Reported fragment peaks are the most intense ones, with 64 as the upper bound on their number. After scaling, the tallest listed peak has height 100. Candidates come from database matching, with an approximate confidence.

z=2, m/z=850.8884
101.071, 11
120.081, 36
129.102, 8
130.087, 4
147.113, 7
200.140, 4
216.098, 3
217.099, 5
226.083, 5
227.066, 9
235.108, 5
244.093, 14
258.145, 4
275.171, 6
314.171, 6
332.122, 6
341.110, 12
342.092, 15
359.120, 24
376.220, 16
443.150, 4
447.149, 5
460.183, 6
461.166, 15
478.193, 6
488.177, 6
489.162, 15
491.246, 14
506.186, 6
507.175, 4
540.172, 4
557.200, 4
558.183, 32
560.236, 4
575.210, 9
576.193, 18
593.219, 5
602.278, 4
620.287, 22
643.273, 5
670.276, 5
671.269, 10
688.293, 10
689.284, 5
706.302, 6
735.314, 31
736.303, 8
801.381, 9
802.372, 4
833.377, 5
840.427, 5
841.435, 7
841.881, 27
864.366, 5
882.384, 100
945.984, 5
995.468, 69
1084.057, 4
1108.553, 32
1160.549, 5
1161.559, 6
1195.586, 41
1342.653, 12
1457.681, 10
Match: QDDFSLIFDEDTQK
ID confidence: very strong
Mods: none; Formula: C74H109N17O29; Error: +2.7 ppm; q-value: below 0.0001; Protein match: OmpA/MotB domain protein (Celly_0087, F0RFW2); Position in protein: 388-401
Assignments:
- 147.113: y1 +K
- 275.171: y2 +Q
- 376.220: y3 +T
- 491.246: y4 +D
- 620.287: y5 +E
- 735.314: y6 +D
- 882.384: y7 +F
- 995.468: y8 +I
- 1108.553: y9 +L
- 1195.586: y10 +S
- 1342.653: y11 +F
- 1457.681: y12 +D
- 244.093: b2 +QD
- 359.120: b3 +D
- 506.186: b4 +F
- 593.219: b5 +S
- 706.302: b6 +L
- 129.102: y1-H2O
- 130.087: y1-NH3
- 258.145: y2-NH3
- 602.278: y5-H2O
- 864.366: y7-H2O
- 226.083: b2-H2O
- 227.066: b2-NH3
- 341.110: b3-H2O
- 342.092: b3-NH3
- 488.177: b4-H2O
- 489.162: b4-NH3
- 575.210: b5-H2O
- 576.193: b5-NH3
- 688.293: b6-H2O
- 689.284: b6-NH3
- 801.381: b7-H2O
- 101.071: a1
- 216.098: a2
- 478.193: a4
- 841.881: p-H2O++
- 217.099: internal FS-H2O
- 235.108: internal FS
- 507.175: internal FDED
- 120.081: imm F

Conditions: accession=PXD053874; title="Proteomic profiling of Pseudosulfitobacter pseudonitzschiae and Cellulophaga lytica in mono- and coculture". The study's record names Cellulophaga lytica and Pseudosulfitobacter pseudonitzschiae. Sample details: material: cells from agar colonies; medium: RMAR agar (1.2% agar). The sample was digested using trypsin. Acquisition details: instrument Orbitrap Exploris 480, fragmentation HCD.